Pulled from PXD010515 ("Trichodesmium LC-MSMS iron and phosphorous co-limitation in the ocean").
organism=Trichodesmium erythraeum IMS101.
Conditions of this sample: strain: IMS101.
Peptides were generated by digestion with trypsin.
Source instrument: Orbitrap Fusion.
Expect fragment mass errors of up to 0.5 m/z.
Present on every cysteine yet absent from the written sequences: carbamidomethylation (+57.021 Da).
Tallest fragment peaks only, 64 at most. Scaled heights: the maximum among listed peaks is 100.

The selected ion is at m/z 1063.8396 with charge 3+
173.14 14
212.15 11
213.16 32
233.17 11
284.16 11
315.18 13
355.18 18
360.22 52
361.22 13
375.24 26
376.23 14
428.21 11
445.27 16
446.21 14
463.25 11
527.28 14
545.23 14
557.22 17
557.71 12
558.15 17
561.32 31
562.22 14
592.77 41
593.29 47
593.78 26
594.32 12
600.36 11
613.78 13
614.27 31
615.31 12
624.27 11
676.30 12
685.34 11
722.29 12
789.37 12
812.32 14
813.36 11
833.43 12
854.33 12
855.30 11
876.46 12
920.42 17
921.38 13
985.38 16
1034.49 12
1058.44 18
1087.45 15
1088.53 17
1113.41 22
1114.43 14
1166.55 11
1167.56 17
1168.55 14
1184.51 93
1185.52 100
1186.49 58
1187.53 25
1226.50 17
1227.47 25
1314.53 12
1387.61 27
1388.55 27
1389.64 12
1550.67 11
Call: DM[Oxidation]VQNHLMQLFSLTAMEPPNSLDADSIR
How sure: favoured
Other candidates: DMVQNHLM[Oxidation]QLFSLTAMEPPNSLDADSIR (outside chance)
Positional isomers that this scan does not fully resolve.
Precursor neutral mass: 3188.497 Da
Explained peaks for the first candidate: y3 +SIR 375.24 | y5 +AD 561.32 | y6 +D 676.30 | y7 +L 789.37 | y8 +S 876.46 | y10 +PN 1087.45 | y11 +P 1184.51 | y11 2+ 593.29 | b7 854.33 | b8 +M 985.38 | b9 +Q 1113.41 | b9 2+ 557.22 | b10 +L 1226.50 | b10 2+ 614.27 | y11-H2O 1166.55 | y11-NH3 1167.56 | y5 isotope 562.22 | b9 isotope 1114.43